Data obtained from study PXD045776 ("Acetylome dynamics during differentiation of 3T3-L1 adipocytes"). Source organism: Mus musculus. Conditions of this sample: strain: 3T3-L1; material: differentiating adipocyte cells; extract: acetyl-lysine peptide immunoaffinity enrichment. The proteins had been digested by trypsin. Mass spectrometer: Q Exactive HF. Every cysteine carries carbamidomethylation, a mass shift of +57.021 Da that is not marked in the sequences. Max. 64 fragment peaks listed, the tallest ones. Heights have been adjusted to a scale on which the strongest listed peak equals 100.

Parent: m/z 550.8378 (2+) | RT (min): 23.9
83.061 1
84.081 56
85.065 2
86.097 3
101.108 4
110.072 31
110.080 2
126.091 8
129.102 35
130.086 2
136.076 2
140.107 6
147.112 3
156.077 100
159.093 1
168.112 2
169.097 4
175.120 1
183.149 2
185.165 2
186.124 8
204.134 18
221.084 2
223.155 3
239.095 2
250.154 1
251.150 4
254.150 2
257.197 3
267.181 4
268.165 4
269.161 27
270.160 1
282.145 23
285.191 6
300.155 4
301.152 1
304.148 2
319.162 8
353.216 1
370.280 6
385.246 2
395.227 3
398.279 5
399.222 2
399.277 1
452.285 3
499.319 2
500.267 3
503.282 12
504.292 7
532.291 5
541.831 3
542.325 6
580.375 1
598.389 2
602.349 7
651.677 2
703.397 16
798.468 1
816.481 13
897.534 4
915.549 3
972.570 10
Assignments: 147.112 = y1, 204.134 = y2, 319.162 = y3, 503.282 = y4, 602.349 = y5, 703.397 = y6, 816.481 = y7, 915.549 = y8, 972.570 = y9, 186.124 = b2, 285.191 = b3, 398.279 = b4, 499.319 = b5, 598.389 = b6, 897.534 = b8, 129.102 = y1-H2O, 130.086 = y1-NH3, 301.152 = y3-H2O, 798.468 = y7-H2O, 168.112 = b2-H2O, 169.097 = b2-NH3, 267.181 = b3-H2O, 268.165 = b3-NH3, 580.375 = b6-H2O, 101.108 = a1, 257.197 = a3, 370.280 = a4, 541.831 = precursor-H2O++, 542.325 = precursor-NH3++, 385.246 = internal TVK(prop), 399.222 = internal VK(prop)D, 500.267 = internal TVK(prop)D, 84.081 = imm. K-NH3, 86.097 = imm. L/I
Interpretation: KGVITVK(prop)DGK
Match probability: 90%
Alternatives: none close
Modifications: propionylation on K7
Chemical formula: C49H89N13O15
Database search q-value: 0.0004
Protein match: 60 kDa heat shock protein, mitochondrial (Hspd1, P63038)
Precursor neutral mass: 1099.661 Da